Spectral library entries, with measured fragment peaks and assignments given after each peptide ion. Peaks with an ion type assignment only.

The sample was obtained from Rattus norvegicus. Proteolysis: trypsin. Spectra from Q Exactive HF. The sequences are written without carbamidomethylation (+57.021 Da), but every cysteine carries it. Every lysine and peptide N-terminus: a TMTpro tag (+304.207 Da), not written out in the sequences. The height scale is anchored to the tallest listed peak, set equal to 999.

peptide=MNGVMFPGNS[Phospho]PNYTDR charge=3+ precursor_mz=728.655
120.081 981 <immonium F>, 136.076 60 <immonium Y>, 155.081 148 <internal PG>, 175.119 260 <y1>, 269.125 68 <internal PGN>,
305.214 128 <whole tag>, 391.193 111 <y3>, 436.254 162 <b1>, 550.297 61 <b2>, 607.318 630 <b3>,
678.392 404 <a4>, 706.387 999 <b4>, 765.352 675 <y6>, 809.434 83 <a5>, 834.373 160 <y7-H3PO4>,
837.427 779 <b5>, 948.415 117 <y8-H3PO4>, 956.503 95 <a6>, 984.497 155 <b6>, 1005.437 245 <y9-H3PO4>,
1102.491 903 <y10-H3PO4>, 1200.467 230 <y10>
Conf.: 0.99

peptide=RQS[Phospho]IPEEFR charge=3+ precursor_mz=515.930
112.087 70 <immonium R-NH3>, 120.081 207 <immonium F>, 158.092 108 <y1-NH3>, 175.119 309 <y1>, 227.102 68 <internal PE>,
231.161 155 <b1++>, 305.160 86 <y2-NH3>, 322.187 594 <y2>, 356.144 91 <internal PEE>, 451.229 124 <y3>,
561.378 102 <a2>, 580.271 78 <y4>, 589.372 105 <b2>, 658.394 681 <b3-H3PO4>, 660.297 87 <y5-NH3>,
677.324 999 <y5>, 771.478 228 <b4-H3PO4>, 790.408 211 <y6>, 859.427 193 <y7-H3PO4>, 987.489 154 <y8-H3PO4>,
997.572 122 <b6-H3PO4>, 1126.616 232 <b7-H3PO4>
Conf.: 0.99

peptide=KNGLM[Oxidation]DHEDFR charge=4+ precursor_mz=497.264
110.071 498 <immonium H>, 120.081 76 <immonium F>, 175.119 121 <y1>, 305.162 57 <y2-NH3>, 305.215 75 <whole tag>,
322.188 999 <y2>, 382.136 56 <internal DHE>, 437.215 105 <y3>, 566.257 233 <y4>, 703.316 464 <y5>,
737.516 65 <b1>, 818.342 221 <y6>, 851.560 63 <b2>, 901.380 246 <y7-CH4SO>, 908.581 335 <b3>,
1021.665 209 <b4>, 1071.485 56 <y9-CH4SO>, 1185.530 84 <y10-CH4SO>, 1219.729 266 <b6-CH4SO>, 1283.729 67 <b6>,
1600.859 123 <b9-CH4SO>, 1664.856 55 <b9>
Conf.: 0.99

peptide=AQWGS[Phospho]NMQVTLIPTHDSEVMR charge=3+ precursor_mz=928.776
110.071 93 <immonium H>, 175.119 69 <y1>, 305.214 99 <whole tag>, 348.256 76 <a1>, 376.251 74 <b1>,
504.310 160 <b2>, 621.301 121 <y5>, 690.389 193 <b3>, 736.328 73 <y6>, 747.409 95 <b4>,
873.386 113 <y7>, 930.474 296 <b6-H3PO4>, 1061.515 316 <b7-H3PO4>, 1071.487 999 <y9>, 1159.490 118 <b7>,
1184.569 154 <y10>, 1189.573 214 <b8-H3PO4>, 1297.658 68 <y11>, 1398.705 154 <y12>, 1497.771 71 <y13>
Conf.: 0.99